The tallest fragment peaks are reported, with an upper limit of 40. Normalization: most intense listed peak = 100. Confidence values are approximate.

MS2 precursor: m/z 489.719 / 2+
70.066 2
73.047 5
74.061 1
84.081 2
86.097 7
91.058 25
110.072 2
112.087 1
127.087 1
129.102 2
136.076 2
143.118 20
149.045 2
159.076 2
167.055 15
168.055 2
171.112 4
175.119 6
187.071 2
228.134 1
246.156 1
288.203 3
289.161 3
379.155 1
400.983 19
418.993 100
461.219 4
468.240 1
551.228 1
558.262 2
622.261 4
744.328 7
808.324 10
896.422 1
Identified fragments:
- imm(L/I), 86.097
- imm(R-NH3), 112.087
- a2, 143.118
- b2, 171.112
- y1, 175.119
- b3, 228.134
- y2, 289.161
- y4, 551.228
- y5-CH4SO, 558.262
- y5, 622.261
- y7-CH4SO, 744.328
- y7, 808.324
ID: GIGEAM[Oxidation]DNR (prob. 99%)
PTMs: oxidation on M6
Formula: C37H63N13O16S
Intensity explained: 25%
Bonds covered: 6 of 8
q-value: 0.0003
Protein: Nitric oxide reductase subunit B (norB, Q59647)
Position in protein: 374-382
Organism: Pseudomonas aeruginosa
Measured neutral mass: 977.423 Da
Order not shown by the fragments: G1-I2, M6-D7

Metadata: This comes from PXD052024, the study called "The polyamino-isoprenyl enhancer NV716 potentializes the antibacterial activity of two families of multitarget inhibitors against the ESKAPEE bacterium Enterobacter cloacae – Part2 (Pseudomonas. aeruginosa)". This one is from Pseudomonas aeruginosa BWHPSA046. The sample: strain: PAO1; material: total cell lysate; extract: streptavidin enrichment of desthiobiotin-clicked proteins. Digestion: trypsin. The instrument used was Q Exactive Plus. Fragment m/z values are singly charged equivalents where a charge could be assigned, and as recorded otherwise.